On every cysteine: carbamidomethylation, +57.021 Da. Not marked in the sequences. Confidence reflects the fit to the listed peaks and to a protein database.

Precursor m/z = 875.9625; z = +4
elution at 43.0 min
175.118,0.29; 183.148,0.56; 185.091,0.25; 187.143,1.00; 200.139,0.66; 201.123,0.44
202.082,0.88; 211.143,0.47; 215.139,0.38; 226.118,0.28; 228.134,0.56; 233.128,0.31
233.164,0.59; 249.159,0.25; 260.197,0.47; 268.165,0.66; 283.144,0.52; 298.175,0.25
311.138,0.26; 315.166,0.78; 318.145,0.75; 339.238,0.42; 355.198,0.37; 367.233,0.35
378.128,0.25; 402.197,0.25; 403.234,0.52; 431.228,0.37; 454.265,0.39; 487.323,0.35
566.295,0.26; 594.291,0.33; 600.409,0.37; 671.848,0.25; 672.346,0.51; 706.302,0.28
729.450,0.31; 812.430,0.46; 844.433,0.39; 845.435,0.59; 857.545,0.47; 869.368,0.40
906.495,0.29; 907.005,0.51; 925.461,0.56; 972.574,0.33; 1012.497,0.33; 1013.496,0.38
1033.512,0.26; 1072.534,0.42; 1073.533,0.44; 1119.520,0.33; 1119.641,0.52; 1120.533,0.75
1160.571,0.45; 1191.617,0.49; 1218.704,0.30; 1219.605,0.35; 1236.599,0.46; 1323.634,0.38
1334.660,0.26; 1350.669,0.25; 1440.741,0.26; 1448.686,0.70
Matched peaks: {"187.14": "y3^2+", "318.15": "int. PYG", "1120.53": "b9", "1448.69": "b12", "845.44": "b14^2+", "228.13": "int. IGG", "1119.64": "y10", "672.35": "b5", "1191.62": "b20^2+", "260.20": "y2", "857.55": "y8", "339.24": "int. KIP", "454.27": "int. DKIP", "215.14": "b2", "600.41": "y6", "431.23": "int. IPYG", "1219.61": "b10", "487.32": "y5", "972.57": "y9", "594.29": "int. PYGLY", "729.45": "y7", "1218.70": "y11", "906.50": "y16^2+", "1033.51": "b8"}
Sequence: TIDWRPTYSVNDKIPYGLYVFDKEIGGILK
Confidence in the match: very strong
Mods: none
Chemical formula: C165H250N38O46
Calculated monoisotopic mass: 3499.8391 Da
Matched intensity: 41%
Protein's organism: Flavobacterium johnsoniae
Residues whose order the peaks leave open: T1-I2, D3-R5, P6-Y8, N11-D12, K13-I14, P15-Y19, L29-K30

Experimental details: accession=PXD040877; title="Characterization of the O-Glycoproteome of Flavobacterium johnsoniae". In terms of species, the sample is from Flavobacterium johnsoniae UW101. The sample: strain: UW101; material: soluble fraction; extract: SDS-PAGE gel bands, trypsin digest. Digestion enzyme: trypsin. Source instrument: Orbitrap Fusion Lumos.